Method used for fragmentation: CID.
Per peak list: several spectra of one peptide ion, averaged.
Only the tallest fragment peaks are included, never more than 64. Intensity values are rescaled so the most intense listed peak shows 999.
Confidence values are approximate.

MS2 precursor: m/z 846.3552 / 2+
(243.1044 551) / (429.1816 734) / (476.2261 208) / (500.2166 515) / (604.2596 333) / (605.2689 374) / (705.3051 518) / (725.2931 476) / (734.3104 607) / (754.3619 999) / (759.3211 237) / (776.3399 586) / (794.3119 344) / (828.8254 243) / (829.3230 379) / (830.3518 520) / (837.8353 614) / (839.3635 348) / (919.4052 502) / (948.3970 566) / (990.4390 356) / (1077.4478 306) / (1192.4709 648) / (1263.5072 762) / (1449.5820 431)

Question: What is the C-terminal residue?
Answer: K = lysine.

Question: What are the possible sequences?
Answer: NQWADEDVEEDDVK
Probability: 0.99

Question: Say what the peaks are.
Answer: 476.2261 y_4, 605.2689 y_5, 734.3104 y_6, 948.3970 y_8, 1077.4478 y_9, 1192.4709 y_10, 1263.5072 y_11, 1449.5820 y_12, 725.2931 y_12++, 243.1044 b_2, 429.1816 b_3, 500.2166 b_4, 837.8353 parent-NH3++

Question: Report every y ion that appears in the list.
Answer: y4, y5, y6, y8, y9, y10, y11 and y12.

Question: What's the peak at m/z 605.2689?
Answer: Identity of m/z 605.2689: y_5 - the last 5 residues (EDDVK), charge 1+.

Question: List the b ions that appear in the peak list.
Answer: b2, b3 and b4.